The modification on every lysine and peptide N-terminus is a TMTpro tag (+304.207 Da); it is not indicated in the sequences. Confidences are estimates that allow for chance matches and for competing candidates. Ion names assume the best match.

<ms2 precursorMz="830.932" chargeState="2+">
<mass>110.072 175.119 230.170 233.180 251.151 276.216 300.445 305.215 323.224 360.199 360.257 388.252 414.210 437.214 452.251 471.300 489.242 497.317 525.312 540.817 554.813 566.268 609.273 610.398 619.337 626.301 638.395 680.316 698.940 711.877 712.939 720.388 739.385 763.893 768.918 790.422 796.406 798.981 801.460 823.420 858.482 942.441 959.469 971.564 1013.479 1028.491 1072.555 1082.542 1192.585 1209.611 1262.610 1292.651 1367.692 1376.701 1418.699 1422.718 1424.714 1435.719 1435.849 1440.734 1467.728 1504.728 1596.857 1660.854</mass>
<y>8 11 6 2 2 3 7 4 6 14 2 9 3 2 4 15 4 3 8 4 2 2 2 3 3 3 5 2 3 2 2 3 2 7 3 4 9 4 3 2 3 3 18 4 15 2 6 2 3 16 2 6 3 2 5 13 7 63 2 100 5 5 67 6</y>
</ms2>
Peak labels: 175.12 is y1 +R, 360.20 is y3 +GQ, 489.24 is y4 +E, 626.30 is y5 +H, 739.39 is y6 +L, 796.41 is y7 +G, 959.47 is y8 +Y, 1072.56 is y9 +L, 1209.61 is y10 +H, 452.25 is b1 +M(ox), 609.27 is y5-NH3, 942.44 is y8-NH3, 1192.59 is y10-NH3, 525.31 is b2-CH4SO, 638.40 is b3-CH4SO, 801.46 is b4-CH4SO, 858.48 is b5-CH4SO, 971.56 is b6-CH4SO, 1660.85 is p, 110.07 is imm(H), 305.22 is tag ion
Leading candidate: M(ox)HLYGLHEGQR (99%)
Mods: oxidation on M1
Elemental formula: C66[13C]7H114N20[15N]2O20S
Theoretical neutral mass: 1659.8476 Da
Share of listed intensity explained: 25%
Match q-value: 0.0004
From protein: Tenascin-X (TNXB, P22105)
Organism: Homo sapiens
Precursor neutral mass: 1659.849 Da
Order taken from the database: G9-Q10

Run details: Sample origin: Homo sapiens. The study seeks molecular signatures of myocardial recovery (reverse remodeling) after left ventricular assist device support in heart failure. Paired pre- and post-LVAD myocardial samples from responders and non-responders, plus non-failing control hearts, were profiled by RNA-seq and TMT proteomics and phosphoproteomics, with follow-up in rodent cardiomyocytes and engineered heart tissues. Protease used: trypsin. Mass spectrometer: Q Exactive HF-X. The software merged each recognised isotope cluster into one peak at charge 1.